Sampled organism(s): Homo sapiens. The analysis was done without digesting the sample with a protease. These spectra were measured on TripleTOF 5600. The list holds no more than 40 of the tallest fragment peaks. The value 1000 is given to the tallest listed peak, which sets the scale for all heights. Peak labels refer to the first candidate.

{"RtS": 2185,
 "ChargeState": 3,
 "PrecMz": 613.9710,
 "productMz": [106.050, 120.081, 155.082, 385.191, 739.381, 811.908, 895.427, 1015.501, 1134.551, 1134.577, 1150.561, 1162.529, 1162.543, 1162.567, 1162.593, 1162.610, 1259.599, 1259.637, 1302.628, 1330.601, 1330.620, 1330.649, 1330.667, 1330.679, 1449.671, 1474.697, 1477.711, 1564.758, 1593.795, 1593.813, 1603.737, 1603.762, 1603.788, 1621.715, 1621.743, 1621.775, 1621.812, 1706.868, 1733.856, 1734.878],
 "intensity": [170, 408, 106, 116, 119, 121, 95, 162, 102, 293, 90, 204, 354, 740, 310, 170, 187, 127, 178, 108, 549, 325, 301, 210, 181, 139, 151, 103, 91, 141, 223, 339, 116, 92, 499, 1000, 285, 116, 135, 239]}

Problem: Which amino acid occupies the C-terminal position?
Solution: S, serine.

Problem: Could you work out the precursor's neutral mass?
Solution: From (m/z − 1.00728) × 3 we get 1838.891 Da.

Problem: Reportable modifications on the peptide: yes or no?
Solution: None to report.

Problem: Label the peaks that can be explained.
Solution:
y1+	106.050
immonium F	120.081
b2+	155.082
b13++	739.381
b9+	1015.501
a10+	1134.551
b10+	1162.543
b11+	1259.599
b12+	1330.649
b13+	1477.711
b14+	1564.758
a15+	1593.795
b15-H2O+	1603.762
b15+	1621.775
a16+	1706.868
b16+	1734.878

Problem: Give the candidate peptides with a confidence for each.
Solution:
  GPLEEERFGFPAFSGIS | confident, 99%

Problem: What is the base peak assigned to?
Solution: You are looking at b15+ at m/z 1621.775, which corresponds to the first 15 residues (GPLEEERFGFPAFSG), charge 1+.

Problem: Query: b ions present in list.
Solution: b2, b9, b10, b11, b12, b13, b14, b15 and b16.

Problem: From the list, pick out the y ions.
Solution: y1.